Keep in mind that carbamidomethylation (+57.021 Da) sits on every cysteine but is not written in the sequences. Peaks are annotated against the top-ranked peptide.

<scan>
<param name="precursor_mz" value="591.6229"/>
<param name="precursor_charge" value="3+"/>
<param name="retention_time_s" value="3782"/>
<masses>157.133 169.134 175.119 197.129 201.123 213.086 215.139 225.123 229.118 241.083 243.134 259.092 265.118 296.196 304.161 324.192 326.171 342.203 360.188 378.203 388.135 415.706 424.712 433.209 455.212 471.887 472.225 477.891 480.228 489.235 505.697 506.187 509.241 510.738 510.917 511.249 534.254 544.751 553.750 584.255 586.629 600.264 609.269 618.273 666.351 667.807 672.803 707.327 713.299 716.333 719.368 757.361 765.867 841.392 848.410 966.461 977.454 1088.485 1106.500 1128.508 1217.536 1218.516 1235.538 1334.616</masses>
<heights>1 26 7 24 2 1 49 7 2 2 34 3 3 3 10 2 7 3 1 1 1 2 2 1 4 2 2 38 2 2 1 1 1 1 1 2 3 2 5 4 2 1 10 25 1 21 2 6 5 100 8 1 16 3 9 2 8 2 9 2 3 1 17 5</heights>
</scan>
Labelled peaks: 175.12 y1 | 304.16 y2 | 433.21 y3 | 534.25 y4 | 719.37 y6 | 360.19 y6^2 | 848.41 y7 | 424.71 y7^2 | 977.45 y8 | 489.24 y8^2 | 1106.50 y9 | 553.75 y9^2 | 1235.54 y10 | 618.27 y10^2 | 1334.62 y11 | 667.81 y11^2 | 716.33 y12^2 | 477.89 y12^3 | 765.87 y13^2 | 510.92 y13^3 | 243.13 b2 | 342.20 b3 | 415.71 y7-18^2 | 480.23 y8-18^2 | 1088.49 y9-18 | 544.75 y9-18^2 | 1217.54 y10-18 | 1218.52 y10-17 | 609.27 y10-18^2 | 707.33 y12-18^2 | 757.36 y13-17^2 | 225.12 b2-18 | 324.19 b3-18 | 215.14 a2 | 169.13 internal-VP-28 | 197.13 internal-VP | 201.12 internal-VE-28 | 229.12 internal-VE | 241.08 internal-EE-18 | 259.09 internal-EE | 296.20 internal-VPV | 326.17 internal-PVE | 388.14 internal-EEE | 455.21 internal-PVEE | 584.26 internal-PVEEE | 713.30 internal-PVEEEE | 511.25 y13^3 M+1
Matches:
1. EIVPVEEEEKGTEER, probability 0.99
Formula: C74H121N19O31
Monoisotopic mass: 1771.8476 Da
Protein's organism: Aquifex aeolicus
Order not fixed by the main ion series: E1-I2, K10-G11

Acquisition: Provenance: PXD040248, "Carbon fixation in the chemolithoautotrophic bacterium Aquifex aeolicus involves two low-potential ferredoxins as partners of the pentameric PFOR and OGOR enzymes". The material is from Aquifex aeolicus. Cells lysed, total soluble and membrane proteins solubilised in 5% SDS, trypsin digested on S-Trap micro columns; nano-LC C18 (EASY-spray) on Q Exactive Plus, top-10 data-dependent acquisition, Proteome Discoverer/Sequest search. Recorded for this sample: strain: VF5; material: cells; medium: SME mineral medium with thiosulfate under H2/CO2; time: late exponential phase; extract: total protein extract (5% SDS), S-Trap digestion. Enzyme used for proteolysis: trypsin. The method of fragmentation was HCD.